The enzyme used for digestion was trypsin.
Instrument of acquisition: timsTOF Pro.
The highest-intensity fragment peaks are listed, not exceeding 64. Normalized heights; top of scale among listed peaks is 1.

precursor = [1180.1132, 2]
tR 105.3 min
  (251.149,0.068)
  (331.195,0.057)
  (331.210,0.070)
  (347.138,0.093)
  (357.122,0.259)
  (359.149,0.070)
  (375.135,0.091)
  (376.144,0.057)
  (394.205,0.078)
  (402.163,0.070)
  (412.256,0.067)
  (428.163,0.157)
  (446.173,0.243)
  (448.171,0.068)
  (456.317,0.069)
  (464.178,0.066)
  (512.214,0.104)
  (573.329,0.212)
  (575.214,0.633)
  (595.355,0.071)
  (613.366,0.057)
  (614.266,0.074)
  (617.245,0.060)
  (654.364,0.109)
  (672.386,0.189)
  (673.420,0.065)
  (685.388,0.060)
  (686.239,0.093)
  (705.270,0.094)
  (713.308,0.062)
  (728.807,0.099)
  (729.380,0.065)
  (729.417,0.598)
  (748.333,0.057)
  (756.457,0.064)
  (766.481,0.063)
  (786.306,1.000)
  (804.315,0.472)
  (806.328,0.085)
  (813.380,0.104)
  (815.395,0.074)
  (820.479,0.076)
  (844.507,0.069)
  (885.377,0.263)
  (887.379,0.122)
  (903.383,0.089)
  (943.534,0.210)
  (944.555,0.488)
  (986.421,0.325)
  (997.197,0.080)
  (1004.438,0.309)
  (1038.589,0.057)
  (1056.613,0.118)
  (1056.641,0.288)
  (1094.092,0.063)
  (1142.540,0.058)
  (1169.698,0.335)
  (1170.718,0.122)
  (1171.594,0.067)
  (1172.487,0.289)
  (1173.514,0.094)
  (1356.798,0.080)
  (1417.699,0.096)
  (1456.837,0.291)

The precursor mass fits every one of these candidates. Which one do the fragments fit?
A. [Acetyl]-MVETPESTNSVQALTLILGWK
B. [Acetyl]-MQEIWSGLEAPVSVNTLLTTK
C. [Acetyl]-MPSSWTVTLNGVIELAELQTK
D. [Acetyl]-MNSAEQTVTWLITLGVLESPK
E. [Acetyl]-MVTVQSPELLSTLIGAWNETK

The peptide is [Acetyl]-MNSAEQTVTWLITLGVLESPK (D).

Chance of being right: 99%
Identified fragments: y3 331.20 | y5 573.33 | y6 672.39 | y7 729.42 | y9 943.53 | y10 1056.64 | y11 1169.70 | y13 1456.84 | b3 375.14 | b4 446.17 | b5 575.21 | b7 804.32 | b8 903.38 | b9 1004.44 | y15-NH3 2+ 820.48 | b3-H2O 357.12 | b4-H2O 428.16 | b6-NH3 686.24 | b7-H2O 786.31 | b8-H2O 885.38 | b9-H2O 986.42 | b10-H2O 1172.49 | a3 347.14 | precursor-NH3 2+ 1171.59 | internal NSAE 402.16